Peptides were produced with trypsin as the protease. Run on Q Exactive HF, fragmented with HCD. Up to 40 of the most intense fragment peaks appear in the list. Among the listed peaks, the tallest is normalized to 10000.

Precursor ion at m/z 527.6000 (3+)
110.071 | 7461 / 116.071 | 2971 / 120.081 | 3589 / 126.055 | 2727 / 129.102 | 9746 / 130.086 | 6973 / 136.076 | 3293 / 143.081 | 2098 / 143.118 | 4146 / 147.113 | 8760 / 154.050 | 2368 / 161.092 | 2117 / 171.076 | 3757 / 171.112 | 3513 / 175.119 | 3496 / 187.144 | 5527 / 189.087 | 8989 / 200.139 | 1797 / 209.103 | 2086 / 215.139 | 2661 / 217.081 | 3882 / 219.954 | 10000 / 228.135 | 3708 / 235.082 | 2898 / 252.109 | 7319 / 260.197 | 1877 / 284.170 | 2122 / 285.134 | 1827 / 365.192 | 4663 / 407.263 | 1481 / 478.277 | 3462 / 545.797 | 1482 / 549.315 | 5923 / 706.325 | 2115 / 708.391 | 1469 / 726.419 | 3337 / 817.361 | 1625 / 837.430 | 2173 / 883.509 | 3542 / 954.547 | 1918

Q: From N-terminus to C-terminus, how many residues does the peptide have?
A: The peptide is 14 residues long.

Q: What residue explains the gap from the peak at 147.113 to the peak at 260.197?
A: Subtraction gives 113.084, which matches the residue mass of leucine or isoleucine (L/I) (113.084).

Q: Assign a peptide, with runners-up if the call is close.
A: NHILAPTQEDDSIK - firm

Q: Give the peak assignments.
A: {"129.10": "y1-H2O", "147.11": "y1", "110.07": "immonium H", "252.11": "b2", "130.09": "y1-NH3", "549.32": "b5", "365.19": "b3", "478.28": "b4", "235.08": "b2-NH3", "706.33": "y6", "260.20": "y2", "817.36": "y7-NH3"}

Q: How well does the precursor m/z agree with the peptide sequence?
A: From the calculated m/z, 527.6020, an error of -3.8 ppm follows.

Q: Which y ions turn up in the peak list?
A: y1, y2 and y6.

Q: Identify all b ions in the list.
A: b2, b3, b4 and b5.